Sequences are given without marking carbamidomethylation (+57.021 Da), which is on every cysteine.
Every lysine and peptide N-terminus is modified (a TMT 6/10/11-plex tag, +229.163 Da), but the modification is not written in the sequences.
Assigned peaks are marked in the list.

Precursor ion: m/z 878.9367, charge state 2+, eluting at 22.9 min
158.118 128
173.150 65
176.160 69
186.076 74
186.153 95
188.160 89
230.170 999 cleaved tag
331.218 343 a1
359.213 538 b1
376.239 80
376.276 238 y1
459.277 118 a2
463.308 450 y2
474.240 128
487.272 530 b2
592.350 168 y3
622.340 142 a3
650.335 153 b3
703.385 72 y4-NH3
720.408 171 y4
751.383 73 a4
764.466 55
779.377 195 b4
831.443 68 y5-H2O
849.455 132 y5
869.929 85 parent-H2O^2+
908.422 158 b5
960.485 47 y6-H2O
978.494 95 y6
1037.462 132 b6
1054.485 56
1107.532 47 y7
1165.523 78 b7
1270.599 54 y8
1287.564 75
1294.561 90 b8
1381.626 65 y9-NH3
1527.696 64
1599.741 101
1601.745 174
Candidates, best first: {"EQYEEEQESK": "near certain"}
Modifications: only the fixed ones
Formula: C69[13C]8H119N15[15N]2O29
Share of listed intensity explained: 81%
Protein: Myosin-2 (Myh2, G3UW82)
Order taken from the database: none

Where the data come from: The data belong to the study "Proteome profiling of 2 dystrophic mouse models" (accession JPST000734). Organism of origin: Mus musculus. Experimental condition: strain: C57BL/6 background; material: tibialis anterior muscle; health: mixed: healthy and Duchenne muscular dystrophy models; time: 80 weeks of age; multiplexed genotypes: wild type, mdx, mdx52 (3 mice each); fraction: IEF fraction 22. Peptides were produced with trypsin as the protease. Instrument used: Q Exactive. Fragmentation used: HCD.